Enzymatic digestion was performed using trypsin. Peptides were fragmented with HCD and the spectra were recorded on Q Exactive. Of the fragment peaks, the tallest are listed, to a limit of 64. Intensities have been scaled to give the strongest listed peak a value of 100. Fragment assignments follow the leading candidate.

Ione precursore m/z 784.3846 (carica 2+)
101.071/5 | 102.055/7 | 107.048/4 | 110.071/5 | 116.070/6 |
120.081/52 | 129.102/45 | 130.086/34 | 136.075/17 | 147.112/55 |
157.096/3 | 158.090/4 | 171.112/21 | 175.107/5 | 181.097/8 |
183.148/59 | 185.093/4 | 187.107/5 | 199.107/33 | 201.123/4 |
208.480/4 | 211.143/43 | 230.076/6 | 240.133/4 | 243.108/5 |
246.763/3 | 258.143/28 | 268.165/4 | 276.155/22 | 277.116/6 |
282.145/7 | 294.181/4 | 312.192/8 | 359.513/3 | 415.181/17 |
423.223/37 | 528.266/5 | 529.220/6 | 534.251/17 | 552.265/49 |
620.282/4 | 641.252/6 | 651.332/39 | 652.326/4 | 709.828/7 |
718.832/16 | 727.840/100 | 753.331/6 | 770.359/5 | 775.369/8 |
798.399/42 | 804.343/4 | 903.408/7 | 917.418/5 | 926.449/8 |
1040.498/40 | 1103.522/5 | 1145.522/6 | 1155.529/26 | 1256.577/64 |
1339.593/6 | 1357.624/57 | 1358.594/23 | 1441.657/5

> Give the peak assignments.
147.112 (y1 +K), 276.155 (y2 +E), 423.223 (y3 +F), 552.265 (y4 +E), 651.332 (y5 +V), 798.399 (y6 +F), 1040.498 (y8 +NQ), 1155.529 (y9 +D), 1256.577 (y10 +T), 1357.624 (y11 +T), 727.840 (y12^2+ +P), 211.143 (b2 +LP), 312.192 (b3 +T), 528.266 (b5 +TD), 770.359 (b7 +NQ), 129.102 (y1-18), 130.086 (y1-17), 258.143 (y2-18), 534.251 (y4-18), 620.282 (y10-17^2+), 718.832 (y12-18^2+), 294.181 (b3-18), 753.331 (b7-17), 183.148 (a2), 171.112 (PT-28 internal), 181.097 (PT-18 internal), 199.107 (PT internal), 230.076 (DN internal), 243.108 (NQ internal), 277.116 (EF internal), 415.181 (PTTD internal), 529.220 (PTTDN internal), 101.071 (Imm-Q), 102.055 (Imm-E), 120.081 (Imm-F)

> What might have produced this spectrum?
LPTTDNQFVEFEK
Probability correct: 99%